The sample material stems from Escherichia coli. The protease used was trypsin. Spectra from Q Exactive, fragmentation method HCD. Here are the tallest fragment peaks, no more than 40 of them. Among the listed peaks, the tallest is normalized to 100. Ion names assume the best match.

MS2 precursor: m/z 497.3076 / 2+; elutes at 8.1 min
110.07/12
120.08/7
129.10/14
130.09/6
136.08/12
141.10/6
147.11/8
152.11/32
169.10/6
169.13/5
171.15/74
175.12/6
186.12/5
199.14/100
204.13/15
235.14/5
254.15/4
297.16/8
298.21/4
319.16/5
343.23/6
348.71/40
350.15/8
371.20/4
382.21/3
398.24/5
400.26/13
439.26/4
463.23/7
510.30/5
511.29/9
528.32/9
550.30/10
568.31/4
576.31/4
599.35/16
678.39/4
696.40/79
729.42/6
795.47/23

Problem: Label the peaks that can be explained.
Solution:
129.10 → y1-H2O
130.09 → y1-NH3
141.10 → internal PA-CO
147.11 → y1
169.10 → internal PA
171.15 → a2
199.14 → b2
254.15 → internal GK(cr)
297.16 → internal PAQ
298.21 → b3
343.23 → y2
348.71 → y6²⁺
382.21 → internal QGK(cr)
398.24 → y7²⁺
400.26 → y3
439.26 → y8-NH3²⁺
510.30 → y4-H2O
511.29 → y4-NH3
528.32 → y4
550.30 → internal PAQGK(cr)
599.35 → y5
696.40 → y6
795.47 → y7

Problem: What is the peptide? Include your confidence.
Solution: VVVPAQGK(cr)K - almost certain

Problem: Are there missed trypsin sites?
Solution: No.

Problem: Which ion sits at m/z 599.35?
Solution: m/z: 599.35 | Ion: y5 | Description: the last 5 residues (AQGKK), charge 1+